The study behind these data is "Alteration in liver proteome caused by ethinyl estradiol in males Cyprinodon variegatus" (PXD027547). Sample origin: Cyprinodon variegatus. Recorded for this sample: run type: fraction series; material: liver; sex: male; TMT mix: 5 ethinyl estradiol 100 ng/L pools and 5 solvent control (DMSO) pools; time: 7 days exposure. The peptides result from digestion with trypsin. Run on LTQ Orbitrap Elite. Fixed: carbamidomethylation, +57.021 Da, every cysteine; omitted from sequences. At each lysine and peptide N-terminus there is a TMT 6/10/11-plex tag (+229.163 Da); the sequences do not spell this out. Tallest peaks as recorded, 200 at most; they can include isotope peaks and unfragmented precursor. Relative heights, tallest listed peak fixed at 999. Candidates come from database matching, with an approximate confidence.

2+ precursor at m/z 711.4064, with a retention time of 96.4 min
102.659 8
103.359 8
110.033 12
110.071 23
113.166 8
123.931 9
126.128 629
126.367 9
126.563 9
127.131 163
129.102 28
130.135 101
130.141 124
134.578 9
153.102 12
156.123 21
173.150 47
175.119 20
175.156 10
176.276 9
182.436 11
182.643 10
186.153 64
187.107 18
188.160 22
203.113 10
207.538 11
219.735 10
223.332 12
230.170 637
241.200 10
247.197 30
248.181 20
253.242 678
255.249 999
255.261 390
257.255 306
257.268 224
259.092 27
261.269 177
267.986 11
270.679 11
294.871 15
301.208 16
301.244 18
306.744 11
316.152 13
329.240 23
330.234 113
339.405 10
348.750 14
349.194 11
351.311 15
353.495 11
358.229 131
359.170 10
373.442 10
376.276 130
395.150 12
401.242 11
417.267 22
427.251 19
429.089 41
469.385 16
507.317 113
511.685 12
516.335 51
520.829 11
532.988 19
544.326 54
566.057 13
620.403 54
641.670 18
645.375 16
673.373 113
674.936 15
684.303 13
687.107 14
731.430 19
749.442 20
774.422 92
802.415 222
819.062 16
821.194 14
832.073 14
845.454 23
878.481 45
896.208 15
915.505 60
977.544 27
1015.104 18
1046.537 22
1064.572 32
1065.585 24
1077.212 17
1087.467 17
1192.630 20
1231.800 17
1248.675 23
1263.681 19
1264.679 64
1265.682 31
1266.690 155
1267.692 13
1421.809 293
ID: QSVEEIMK
Probability: 99%
PTMs: only the fixed ones | Formula: C56[13C]8H110N12[15N]2O19S | Explained intensity: 44% | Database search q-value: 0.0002 | Source protein: Phosphoglucomutase 1 (A0A3Q2CA10) | Location: 406-413 | Organism: Cyprinodon variegatus | Order taken from the database: none
Peaks accounted for: y(1) = 376.276, y(2) = 507.317, y(3) = 620.403, y(4) = 749.442, y(5) = 878.481, y(6) = 977.544, b(1) = 358.229, b(3) = 544.326, b(4) = 673.373, b(5) = 802.415, b(6) = 915.505, b(7) = 1046.537, y(4)-H2O = 731.430, b(2)-H2O = 427.251, a(1) = 330.234, a(2) = 417.267, a(3) = 516.335, a(4) = 645.375, a(5) = 774.422, precursor = 1421.809, tag ion = 230.170, tag reporter = 126.128, tag reporter = 127.131, tag reporter = 130.135, tag reporter = 130.141